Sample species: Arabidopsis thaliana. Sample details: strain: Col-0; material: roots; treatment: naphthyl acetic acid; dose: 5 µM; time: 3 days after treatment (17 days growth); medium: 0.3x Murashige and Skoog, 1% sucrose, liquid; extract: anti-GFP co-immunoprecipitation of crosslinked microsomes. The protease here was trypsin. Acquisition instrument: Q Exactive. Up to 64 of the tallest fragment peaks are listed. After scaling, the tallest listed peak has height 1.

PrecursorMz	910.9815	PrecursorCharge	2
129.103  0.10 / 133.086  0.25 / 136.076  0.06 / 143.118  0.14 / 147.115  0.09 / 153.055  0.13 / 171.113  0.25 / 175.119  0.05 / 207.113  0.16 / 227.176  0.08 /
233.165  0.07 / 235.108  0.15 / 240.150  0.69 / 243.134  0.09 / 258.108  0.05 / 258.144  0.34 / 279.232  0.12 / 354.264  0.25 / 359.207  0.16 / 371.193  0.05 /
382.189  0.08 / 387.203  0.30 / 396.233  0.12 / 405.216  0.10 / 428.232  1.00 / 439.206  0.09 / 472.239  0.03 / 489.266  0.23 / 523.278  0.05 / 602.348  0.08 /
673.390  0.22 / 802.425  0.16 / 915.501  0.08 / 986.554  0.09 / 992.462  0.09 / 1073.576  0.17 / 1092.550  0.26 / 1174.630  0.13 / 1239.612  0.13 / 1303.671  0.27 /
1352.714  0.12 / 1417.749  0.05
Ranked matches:
* GLSFIETSALEALNVEK - secure, 99%
Modifications: none
Formula: C81H133N19O28
Theoretical neutral mass: 1819.9567 Da
Precursor error: -4.6 ppm
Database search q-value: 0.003
Neutral mass: 1819.948 Da
Cleavage: one end was not made by the enzyme
Residues whose order the peaks leave open: G1-L2, N14-E16
Assigned peaks: {"y1": 147.115, "y4": 489.266, "y5": 602.348, "y6": 673.390, "y7": 802.425, "y8": 915.501, "y9": 986.554, "y10": 1073.576, "y11": 1174.630, "y12": 1303.671, "b2": 171.113, "b3": 258.144, "b4": 405.216, "y1-H2O": 129.103, "y4-NH3": 472.239, "b4-H2O": 387.203, "a2": 143.118}